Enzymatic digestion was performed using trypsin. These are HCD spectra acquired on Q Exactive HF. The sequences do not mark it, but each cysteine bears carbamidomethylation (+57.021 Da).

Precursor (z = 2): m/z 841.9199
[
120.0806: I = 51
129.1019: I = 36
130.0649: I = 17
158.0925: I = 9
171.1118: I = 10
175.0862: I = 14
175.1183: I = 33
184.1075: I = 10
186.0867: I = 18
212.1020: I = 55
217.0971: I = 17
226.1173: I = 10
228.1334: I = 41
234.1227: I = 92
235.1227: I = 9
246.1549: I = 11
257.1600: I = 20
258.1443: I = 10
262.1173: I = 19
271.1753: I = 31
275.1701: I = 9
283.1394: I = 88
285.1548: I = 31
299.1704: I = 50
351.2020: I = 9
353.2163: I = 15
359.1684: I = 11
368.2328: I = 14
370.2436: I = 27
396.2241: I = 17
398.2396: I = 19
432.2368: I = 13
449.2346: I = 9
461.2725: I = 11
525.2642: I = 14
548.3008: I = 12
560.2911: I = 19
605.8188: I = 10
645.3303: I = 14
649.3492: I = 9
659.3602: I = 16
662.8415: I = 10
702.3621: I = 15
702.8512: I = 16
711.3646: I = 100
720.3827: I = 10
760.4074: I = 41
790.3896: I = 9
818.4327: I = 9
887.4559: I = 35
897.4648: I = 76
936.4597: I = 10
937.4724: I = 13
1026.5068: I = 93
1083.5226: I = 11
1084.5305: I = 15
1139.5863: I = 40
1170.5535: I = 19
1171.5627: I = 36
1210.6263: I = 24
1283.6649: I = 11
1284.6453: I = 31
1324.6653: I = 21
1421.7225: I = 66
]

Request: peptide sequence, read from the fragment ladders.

Neutral precursor mass: 1681.825 Da, from m/z 841.9199 at charge 2+.

y-ion ladder, read starting at the C-terminus, from H2O plus a proton (19.018):
y1 175.1183: +156.1005 = R
y2 246.1549: +71.0366 = A
y3 432.2368: +186.0819 = W
y4 560.2911: +128.0543 = Q
y5 659.3602: +99.0691 = V
y6 760.4074: +101.0472 = T
y7 897.4648: +137.0574 = H
y8 1026.5068: +129.0420 = E
y9 1139.5863: +113.0795 = L/I
y10 1210.6263: +71.0400 = A
y11 1324.6653: +114.0390 = N
y12 1421.7225: +97.0572 = P
Gap between the last y ion and the whole peptide (MH+): 261.11 = possibly F + N (order not shown)

Reading the b ions from the N-terminus, with a proton (1.007) as the start:
b2 262.1173: +261.1100 = possibly F + N (order not shown)
b3 359.1684: +97.0511 = P

The steps fix {261.1100}PNALEHTVQWAR, where a mass stands for residues that they leave open. Any L could be I.

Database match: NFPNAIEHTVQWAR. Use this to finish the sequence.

- NF: calculated 261.111, observed 261.1100
The peptide's calculated mass is 1681.832 Da.

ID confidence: very high
Ions assigned: 711.3646 = y12(2+), 1026.5068 = y8, 234.1227 = a2, 283.1394 = int(PNA), 897.4648 = y7, 1421.7225 = y12, 212.1020 = int(PN), 120.0806 = immonium F, 760.4074 = y6, 1139.5863 = y9, 175.1183 = y1, 1210.6263 = y10, 1324.6653 = y11, 560.2911 = y4, 262.1173 = b2, 186.0867 = int(NA), 396.2241 = int(PNAI), 702.8512 = y12-NH3(2+), 659.3602 = y5, 702.3621 = y12-H2O(2+), 525.2642 = int(PNAIE), 432.2368 = y3, 359.1684 = b3, 246.1549 = y2, 184.1075 = int(PN-CO), 605.8188 = y10(2+), 662.8415 = y11(2+), 158.0925 = y1-NH3, 449.2346 = y7(2+)
Probably mixed in: LGGAVLSFSEATSSVQK, 2+, precursor 840.94. Ions: 171.1118 = b2, 228.1334 = b3, 275.1701 = y2, 299.1704 = b4, 398.2396 = b5, 461.2725 = y4, 548.3008 = y5, 649.3492 = y6, 720.3827 = y7, 936.4597 = y9, 1083.5226 = y10, 1170.5535 = y11